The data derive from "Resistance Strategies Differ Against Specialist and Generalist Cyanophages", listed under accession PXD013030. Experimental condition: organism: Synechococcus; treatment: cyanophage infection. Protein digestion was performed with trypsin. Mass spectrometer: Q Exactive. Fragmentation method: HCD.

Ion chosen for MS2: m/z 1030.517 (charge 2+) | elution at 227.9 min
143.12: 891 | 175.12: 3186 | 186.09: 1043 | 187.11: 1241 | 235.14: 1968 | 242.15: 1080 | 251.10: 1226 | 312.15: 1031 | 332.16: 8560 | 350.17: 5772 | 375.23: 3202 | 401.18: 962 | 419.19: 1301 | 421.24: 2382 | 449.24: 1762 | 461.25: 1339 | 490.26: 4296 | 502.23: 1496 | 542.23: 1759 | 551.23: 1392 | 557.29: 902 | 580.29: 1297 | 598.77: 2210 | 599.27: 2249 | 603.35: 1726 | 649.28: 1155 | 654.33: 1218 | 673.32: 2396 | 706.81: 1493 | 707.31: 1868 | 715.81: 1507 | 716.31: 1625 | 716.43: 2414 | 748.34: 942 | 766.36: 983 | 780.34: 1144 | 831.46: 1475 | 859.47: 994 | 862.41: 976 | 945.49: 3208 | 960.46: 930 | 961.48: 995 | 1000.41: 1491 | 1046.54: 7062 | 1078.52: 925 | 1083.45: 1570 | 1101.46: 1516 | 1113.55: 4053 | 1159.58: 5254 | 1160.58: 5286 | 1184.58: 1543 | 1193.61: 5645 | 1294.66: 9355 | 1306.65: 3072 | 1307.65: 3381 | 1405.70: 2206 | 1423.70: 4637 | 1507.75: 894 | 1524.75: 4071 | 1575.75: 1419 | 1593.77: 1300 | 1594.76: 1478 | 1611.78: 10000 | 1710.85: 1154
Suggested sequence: VSYVSTETFTNDLIDSIR
P(correct): 0.90
Modified residues: none
Formula: C90H142N22O33
Calculated monoisotopic mass: 2059.0110 Da
Intensity explained: 55%
Cleavages seen: 15 of 17
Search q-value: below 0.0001
Order taken from the database: V1-S2, S16-I17
Matched peaks:
175.12 → y1
187.11 → b2
251.10 → int SY
332.16 → b3-18
350.17 → b3
375.23 → y3
421.24 → a4
449.24 → b4
490.26 → y4
603.35 → y5
716.43 → y6
748.34 → b7-18
766.36 → b7
831.46 → y7
945.49 → y8
1046.54 → y9
1193.61 → y10
1294.66 → y11
1423.70 → y12
1524.75 → y13
1593.77 → y14-18
1594.76 → y14-17
1611.78 → y14
1710.85 → y15